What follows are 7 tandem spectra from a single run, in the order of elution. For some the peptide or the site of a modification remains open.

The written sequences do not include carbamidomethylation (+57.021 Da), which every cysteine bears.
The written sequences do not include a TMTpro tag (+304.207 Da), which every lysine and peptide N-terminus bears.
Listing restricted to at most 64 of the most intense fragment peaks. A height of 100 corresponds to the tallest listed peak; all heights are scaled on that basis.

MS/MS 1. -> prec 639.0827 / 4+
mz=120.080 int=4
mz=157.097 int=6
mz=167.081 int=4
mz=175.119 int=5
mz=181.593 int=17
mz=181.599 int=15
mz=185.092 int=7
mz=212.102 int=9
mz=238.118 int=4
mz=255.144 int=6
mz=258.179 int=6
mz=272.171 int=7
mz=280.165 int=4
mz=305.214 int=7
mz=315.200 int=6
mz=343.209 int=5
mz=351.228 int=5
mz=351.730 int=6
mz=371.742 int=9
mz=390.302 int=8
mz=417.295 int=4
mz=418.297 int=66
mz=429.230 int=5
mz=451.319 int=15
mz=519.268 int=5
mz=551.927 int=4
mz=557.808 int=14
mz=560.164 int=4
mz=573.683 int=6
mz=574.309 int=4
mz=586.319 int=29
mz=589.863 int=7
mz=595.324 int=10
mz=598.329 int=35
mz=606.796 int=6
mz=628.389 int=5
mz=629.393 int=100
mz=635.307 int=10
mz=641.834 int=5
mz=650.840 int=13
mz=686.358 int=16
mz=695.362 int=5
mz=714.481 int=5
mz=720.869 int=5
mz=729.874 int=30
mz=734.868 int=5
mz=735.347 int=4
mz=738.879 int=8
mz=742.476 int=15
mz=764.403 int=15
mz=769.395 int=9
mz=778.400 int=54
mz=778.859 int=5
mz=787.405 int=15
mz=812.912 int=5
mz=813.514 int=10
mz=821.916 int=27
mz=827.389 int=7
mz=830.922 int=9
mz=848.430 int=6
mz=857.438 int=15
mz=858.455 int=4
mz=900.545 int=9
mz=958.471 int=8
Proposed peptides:
* LPNLASPSAEGPPRPS[Phospho]PGTAPR (high)
PTMs: phosphorylation on S16 | Matched intensity: 71% | Protein: Target of Myb1 membrane trafficking protein (Tom1, O88746) | Precursor neutral mass: 2552.302 Da | Order not fixed by the main ion series: P2-N3, A9-E10, P12-S16, P17-T19
Assignments: 157.097 internal SP-CO | 167.081 internal SP-H2O | 175.119 y1 | 185.092 internal SP | 212.102 internal PN | 255.144 y2-NH3 | 272.171 y2 | 305.214 whole tag | 343.209 y3 | 390.302 a1 | 418.297 b1 | 551.927 y16(3+) | 557.808 y11-H3PO4(2+) | 586.319 y12-H3PO4(2+) | 598.329 y6 | 606.796 y11(2+) | 629.393 b3 | 635.307 y12(2+) | 650.840 y13-H3PO4(2+) | 686.358 y14-H3PO4(2+) | 714.481 a4 | 729.874 y15-H3PO4(2+) | 735.347 y14(2+) | 742.476 b4 | 764.403 y8-H3PO4 | 778.400 y16-H3PO4(2+) | 778.859 y15(2+) | 813.514 b5 | 821.916 y17-H3PO4(2+) | 827.389 y16(2+) | 857.438 y18-H3PO4(2+) | 900.545 b6

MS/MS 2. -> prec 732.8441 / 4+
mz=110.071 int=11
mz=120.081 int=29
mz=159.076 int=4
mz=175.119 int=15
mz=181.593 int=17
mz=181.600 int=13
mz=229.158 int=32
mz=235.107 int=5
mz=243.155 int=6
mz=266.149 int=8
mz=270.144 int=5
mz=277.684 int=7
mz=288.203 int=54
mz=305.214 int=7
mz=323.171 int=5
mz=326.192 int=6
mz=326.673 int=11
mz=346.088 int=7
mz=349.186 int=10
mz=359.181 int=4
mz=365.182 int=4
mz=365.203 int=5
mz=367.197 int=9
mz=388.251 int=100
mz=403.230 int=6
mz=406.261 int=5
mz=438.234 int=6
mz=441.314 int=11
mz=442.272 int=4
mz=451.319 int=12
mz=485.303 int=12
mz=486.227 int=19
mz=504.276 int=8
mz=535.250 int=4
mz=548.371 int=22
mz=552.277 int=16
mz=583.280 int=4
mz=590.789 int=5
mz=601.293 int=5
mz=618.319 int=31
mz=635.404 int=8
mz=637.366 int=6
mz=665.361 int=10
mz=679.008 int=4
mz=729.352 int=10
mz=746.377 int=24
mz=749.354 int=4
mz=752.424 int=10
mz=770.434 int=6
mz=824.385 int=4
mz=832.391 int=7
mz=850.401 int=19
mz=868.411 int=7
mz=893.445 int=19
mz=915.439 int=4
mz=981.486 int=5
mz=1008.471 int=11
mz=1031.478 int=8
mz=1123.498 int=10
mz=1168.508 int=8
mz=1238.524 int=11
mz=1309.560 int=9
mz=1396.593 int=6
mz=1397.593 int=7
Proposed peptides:
* T[Phospho]PPSTPPATANLSADDDFQNTDLR (high)
PTMs: phosphorylation on T1 | Matched intensity: 52% | Protein: Deoxynucleoside triphosphate triphosphohydrolase SAMHD1 (Samhd1, Q60710) | Precursor neutral mass: 2927.347 Da | Order not fixed by the main ion series: P3-T5, P6-L12
Assignments: 120.081 Imm-F | 159.076 internal SA | 175.119 y1 | 266.149 internal PPA | 270.144 internal PAT | 288.203 y2 | 305.214 whole tag | 346.088 internal DDD | 365.182 y6-NH3(2+) | 367.197 internal TPPA | 403.230 y3 | 438.234 internal PPATA | 485.303 b2-H3PO4 | 486.227 b1 | 504.276 y4 | 552.277 internal PPATAN | 583.280 b2 | 601.293 y5-NH3 | 618.319 y5 | 729.352 y6-NH3 | 746.377 y6 | 749.354 b4-H2O | 770.434 b5-H3PO4 | 850.401 b5-H2O | 868.411 b5 | 893.445 y7 | 1008.471 y8 | 1123.498 y9 | 1238.524 y10 | 1309.560 y11 | 1396.593 y12 | 1397.593 y12 13C

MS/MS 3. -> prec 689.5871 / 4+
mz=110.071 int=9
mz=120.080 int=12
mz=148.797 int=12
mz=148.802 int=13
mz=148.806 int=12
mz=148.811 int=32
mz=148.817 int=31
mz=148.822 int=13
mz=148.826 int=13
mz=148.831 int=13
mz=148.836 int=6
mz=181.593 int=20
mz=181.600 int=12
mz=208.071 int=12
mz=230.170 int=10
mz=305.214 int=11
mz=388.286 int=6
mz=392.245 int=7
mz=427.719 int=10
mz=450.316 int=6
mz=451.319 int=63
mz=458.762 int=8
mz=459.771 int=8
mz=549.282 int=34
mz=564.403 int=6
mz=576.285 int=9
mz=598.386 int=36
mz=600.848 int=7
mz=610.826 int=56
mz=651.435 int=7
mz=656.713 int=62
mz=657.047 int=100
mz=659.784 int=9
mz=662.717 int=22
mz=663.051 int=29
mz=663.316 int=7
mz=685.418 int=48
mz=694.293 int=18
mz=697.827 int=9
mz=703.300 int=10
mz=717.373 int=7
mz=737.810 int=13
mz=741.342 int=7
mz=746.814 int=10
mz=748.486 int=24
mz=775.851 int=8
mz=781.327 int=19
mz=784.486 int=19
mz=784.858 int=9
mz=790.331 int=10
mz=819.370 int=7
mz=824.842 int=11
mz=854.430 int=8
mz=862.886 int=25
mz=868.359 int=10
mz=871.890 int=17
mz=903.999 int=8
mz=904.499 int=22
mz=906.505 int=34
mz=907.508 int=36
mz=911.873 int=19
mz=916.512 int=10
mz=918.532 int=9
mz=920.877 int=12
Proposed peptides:
* EDPAHLS[Phospho]DSSSSSSSIVSFK (medium)
* EDPAHLSDS[Phospho]SSSSSSIVSFK (very low)
* EDPAHLSDSS[Phospho]SSSSSIVSFK (very low)
These differ only in where the modification sits.
Protein: Myosin XVIIIb (Myo18b, E9PV66) | Precursor neutral mass: 2754.319 Da
Assignments for the first candidate: 110.071 Imm-H | 120.080 Imm-F | 305.214 whole tag | 427.719 b5(2+) | 451.319 y1 | 549.282 b2 | 576.285 b8-H3PO4(2+) | 598.386 y2 | 659.784 b9-H2O(2+) | 663.316 b10-H3PO4(2+) | 685.418 y3 | 703.300 b10-H2O(2+) | 717.373 b4 | 746.814 b11-H2O(2+) | 784.486 y4 | 790.331 b12-H2O(2+) | 854.430 b5 | 920.877 b15-H2O(2+)

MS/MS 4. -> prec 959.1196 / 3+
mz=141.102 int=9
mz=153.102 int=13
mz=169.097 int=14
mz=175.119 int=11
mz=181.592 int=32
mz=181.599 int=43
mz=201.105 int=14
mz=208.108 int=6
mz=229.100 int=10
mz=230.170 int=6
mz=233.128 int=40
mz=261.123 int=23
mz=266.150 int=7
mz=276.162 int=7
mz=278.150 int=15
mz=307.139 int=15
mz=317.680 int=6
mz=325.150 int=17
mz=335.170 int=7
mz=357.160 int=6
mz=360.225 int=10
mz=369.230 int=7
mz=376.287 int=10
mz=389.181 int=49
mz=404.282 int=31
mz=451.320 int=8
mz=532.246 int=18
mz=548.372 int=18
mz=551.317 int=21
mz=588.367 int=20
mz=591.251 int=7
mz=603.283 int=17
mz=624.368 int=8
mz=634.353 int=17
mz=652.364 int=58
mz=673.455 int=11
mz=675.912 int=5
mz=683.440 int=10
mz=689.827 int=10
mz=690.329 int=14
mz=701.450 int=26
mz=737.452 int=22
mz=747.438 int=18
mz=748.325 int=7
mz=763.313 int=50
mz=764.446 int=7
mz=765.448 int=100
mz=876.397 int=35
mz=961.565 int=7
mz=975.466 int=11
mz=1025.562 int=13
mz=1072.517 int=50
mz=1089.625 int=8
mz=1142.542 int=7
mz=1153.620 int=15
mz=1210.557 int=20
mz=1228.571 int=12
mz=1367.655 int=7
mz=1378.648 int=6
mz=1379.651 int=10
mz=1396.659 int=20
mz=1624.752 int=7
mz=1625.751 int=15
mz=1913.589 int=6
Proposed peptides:
* VM[Oxidation]TIPYQPMPASS[Phospho]PVICAGGQDR (fairly high)
* VM[Oxidation]TIPYQPMPAS[Phospho]SPVICAGGQDR (very low)
These differ only in where the modification sits.
PTMs: oxidation on M2 and phosphorylation on S13 | Matched intensity: 68% | Protein: Poly(rC)-binding protein 1 (Pcbp1, P60335) | Precursor neutral mass: 2874.337 Da | Order not fixed by the main ion series: P5-Y6, P8-S13, G19-D22
Assignments for the first candidate: 141.102 internal PA-CO | 169.097 internal PA | 175.119 y1 | 201.105 internal PM-CO | 229.100 internal PM | 233.128 internal PY-CO | 261.123 internal PY | 357.160 internal QPM | 376.287 a1 | 389.181 internal PYQ | 404.282 b1 | 532.246 y5 | 551.317 b2 | 588.367 b3-CH4SO | 603.283 y6 | 624.368 a3 | 634.353 b3-H2O | 652.364 b3 | 701.450 b4-CH4SO | 737.452 a4 | 747.438 b4-H2O | 763.313 y7 | 765.448 b4 | 876.397 y8 | 961.565 b6-CH4SO | 975.466 y9 | 1025.562 b6 | 1072.517 y10 | 1089.625 b7-CH4SO | 1153.620 b7 | 1228.571 y12-H3PO4 | 1396.659 y14-H3PO4 | 1624.752 y16-H3PO4

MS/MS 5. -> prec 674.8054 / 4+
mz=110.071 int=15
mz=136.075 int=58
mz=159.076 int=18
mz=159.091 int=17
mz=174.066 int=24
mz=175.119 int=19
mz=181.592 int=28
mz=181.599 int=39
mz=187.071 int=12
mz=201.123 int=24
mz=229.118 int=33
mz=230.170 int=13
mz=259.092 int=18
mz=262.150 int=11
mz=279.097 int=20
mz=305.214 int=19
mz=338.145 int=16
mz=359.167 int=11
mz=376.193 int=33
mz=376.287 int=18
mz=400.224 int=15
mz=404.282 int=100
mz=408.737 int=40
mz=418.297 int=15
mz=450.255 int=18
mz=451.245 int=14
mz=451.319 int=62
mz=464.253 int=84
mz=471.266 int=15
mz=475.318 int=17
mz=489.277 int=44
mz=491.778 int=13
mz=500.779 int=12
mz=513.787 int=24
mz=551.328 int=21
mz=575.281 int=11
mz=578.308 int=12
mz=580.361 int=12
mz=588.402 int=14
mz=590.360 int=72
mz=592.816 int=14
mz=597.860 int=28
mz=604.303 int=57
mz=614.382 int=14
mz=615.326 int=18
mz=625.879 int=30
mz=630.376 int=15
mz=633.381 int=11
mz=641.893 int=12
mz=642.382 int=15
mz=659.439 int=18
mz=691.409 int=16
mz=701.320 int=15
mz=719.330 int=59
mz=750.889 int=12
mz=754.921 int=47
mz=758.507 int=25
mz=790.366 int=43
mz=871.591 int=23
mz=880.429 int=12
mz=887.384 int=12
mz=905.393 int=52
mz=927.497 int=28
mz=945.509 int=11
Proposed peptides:
* VWTS[Phospho]GQVEEYDLDADDINSR (fairly high)
PTMs: phosphorylation on S4 | Matched intensity: 49% | Protein: Aquaporin-1 (Aqp1, Q02013) | Precursor neutral mass: 2695.192 Da | Order not fixed by the main ion series: S4-L12
Assignments: 136.075 Imm-Y | 159.076 internal DA-CO | 159.091 Imm-W | 175.119 y1 | 187.071 internal DA | 201.123 internal VE-CO | 229.118 internal VE | 259.092 internal EE | 262.150 y2 | 279.097 internal YD | 305.214 whole tag | 359.167 y3-NH3 | 376.193 y3 | 376.287 a1 | 404.282 b1 | 471.266 y4-H2O | 489.277 y4 | 590.360 b2 | 604.303 y5 | 691.409 b3 | 701.320 y6-H2O | 719.330 y6 | 790.366 y7 | 887.384 y8-H2O | 905.393 y8 | 945.509 b6-H3PO4

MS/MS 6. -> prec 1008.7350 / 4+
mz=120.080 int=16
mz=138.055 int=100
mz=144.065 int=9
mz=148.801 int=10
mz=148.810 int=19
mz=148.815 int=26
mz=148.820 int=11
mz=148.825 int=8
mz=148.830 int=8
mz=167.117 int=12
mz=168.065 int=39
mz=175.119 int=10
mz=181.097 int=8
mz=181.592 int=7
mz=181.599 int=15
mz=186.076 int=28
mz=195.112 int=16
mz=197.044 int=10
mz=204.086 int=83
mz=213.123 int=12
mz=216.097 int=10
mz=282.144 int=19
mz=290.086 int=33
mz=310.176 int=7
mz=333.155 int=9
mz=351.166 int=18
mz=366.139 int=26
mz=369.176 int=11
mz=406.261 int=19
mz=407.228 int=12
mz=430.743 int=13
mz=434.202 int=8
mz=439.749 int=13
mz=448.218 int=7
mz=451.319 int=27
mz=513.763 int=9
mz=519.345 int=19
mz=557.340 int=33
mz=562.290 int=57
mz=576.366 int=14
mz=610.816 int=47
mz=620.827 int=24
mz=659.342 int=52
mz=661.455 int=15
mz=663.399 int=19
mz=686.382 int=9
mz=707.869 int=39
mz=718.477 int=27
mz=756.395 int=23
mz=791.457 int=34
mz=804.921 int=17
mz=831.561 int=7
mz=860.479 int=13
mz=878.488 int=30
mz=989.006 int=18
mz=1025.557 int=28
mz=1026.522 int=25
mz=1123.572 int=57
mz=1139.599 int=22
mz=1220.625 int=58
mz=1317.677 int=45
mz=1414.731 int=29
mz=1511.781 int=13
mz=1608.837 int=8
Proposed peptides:
* TLGSQSFNTSDSTMLT[Phospho]PPSSPPPPPPPNEEPATLR (very low)
* TLGSQSFNTS[Phospho]DSTMLTPPSSPPPPPPPNEEPATLR (very low)
* TLGSQSFNTSDS[Phospho]TMLTPPSSPPPPPPPNEEPATLR (very low)
* TLGSQSFNTSDST[Phospho]MLTPPSSPPPPPPPNEEPATLR (very low)
These differ only in where the modification sits.
Protein: [F-actin]-monooxygenase MICAL3 (Mical3, Q8CJ19) | Precursor neutral mass: 4030.911 Da
Assignments for the first candidate: 120.080 Imm-F | 167.117 internal PP-CO | 175.119 y1 | 195.112 internal PP | 216.097 internal SQ | 282.144 internal PPS | 369.176 internal PPSS | 406.261 b1 | 513.763 y9(2+) | 519.345 b2 | 557.340 y5 | 562.290 y10(2+) | 576.366 b3 | 610.816 y11(2+) | 659.342 y12(2+) | 663.399 b4 | 686.382 y6 | 707.869 y13(2+) | 756.395 y14(2+) | 791.457 b5 | 804.921 y15(2+) | 860.479 b6-H2O | 878.488 b6 | 989.006 y19(2+) | 1025.557 b7 | 1026.522 y9 | 1123.572 y10 | 1139.599 b8 | 1220.625 y11 | 1317.677 y12 | 1414.731 y13 | 1511.781 y14 | 1608.837 y15

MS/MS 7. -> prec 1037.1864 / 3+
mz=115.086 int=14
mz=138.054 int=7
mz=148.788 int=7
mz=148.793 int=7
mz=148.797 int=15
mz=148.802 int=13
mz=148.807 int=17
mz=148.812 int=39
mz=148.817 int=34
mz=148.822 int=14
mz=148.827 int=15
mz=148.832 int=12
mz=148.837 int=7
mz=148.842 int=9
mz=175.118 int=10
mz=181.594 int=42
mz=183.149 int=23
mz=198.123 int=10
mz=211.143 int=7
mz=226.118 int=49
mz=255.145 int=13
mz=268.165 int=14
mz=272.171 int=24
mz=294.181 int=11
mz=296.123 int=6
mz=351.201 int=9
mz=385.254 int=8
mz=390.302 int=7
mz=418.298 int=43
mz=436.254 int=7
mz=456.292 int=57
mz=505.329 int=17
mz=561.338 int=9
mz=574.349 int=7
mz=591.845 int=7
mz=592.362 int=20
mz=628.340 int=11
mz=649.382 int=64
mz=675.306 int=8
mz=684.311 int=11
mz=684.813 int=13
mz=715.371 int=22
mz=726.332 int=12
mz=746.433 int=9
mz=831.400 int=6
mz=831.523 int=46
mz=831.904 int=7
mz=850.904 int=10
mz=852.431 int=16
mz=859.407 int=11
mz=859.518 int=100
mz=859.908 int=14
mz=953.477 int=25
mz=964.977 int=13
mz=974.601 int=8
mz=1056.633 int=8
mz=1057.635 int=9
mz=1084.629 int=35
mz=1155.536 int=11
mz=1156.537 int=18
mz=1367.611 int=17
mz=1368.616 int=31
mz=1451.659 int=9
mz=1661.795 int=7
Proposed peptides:
* LSSGPLPQPLGPLT[Phospho]PDSDTHSGDALPR (high)
PTMs: phosphorylation on T14 | Matched intensity: 64% | Protein: LOC633594 protein (Mylk3, B2RQL6) | Precursor neutral mass: 3108.537 Da | Order not fixed by the main ion series: P7-Q8, P9-T14, P15-D16, S17-D18, G22-D23
Assignments: 175.118 y1 | 183.149 internal PL-CO | 198.123 internal PQ-CO | 211.143 internal PL | 226.118 internal PQ | 255.145 y2-NH3 | 268.165 internal GPL | 272.171 y2 | 385.254 y3 | 390.302 a1 | 418.298 b1 | 436.254 internal PLPQ | 456.292 y4 | 505.329 b2 | 574.349 b3-H2O | 592.362 b3 | 628.340 y6 | 649.382 b4 | 675.306 y13-H2O(2+) | 684.311 y13(2+) | 684.813 y13(2+) 13C | 715.371 y7 | 746.433 b5 | 831.523 a6 | 852.431 y8 | 859.407 y17-H3PO4(2+) | 859.518 b6 | 859.908 y17-H3PO4(2+) 13C | 953.477 y9 | 1056.633 a8 | 1057.635 a8 13C | 1084.629 b8 | 1155.536 y11 | 1367.611 y13

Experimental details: This one is from Mus musculus. The sample: strain: Collaborative Cross strains (mixed in multiplex); material: heart; treatment: fasted 6 hours; extract: Fe-NTA phosphopeptide enrichment; multiplexed samples: male and female mice of 58 Collaborative Cross strains plus pooled reference. Protease used: trypsin. Note that fragmentation was by HCD.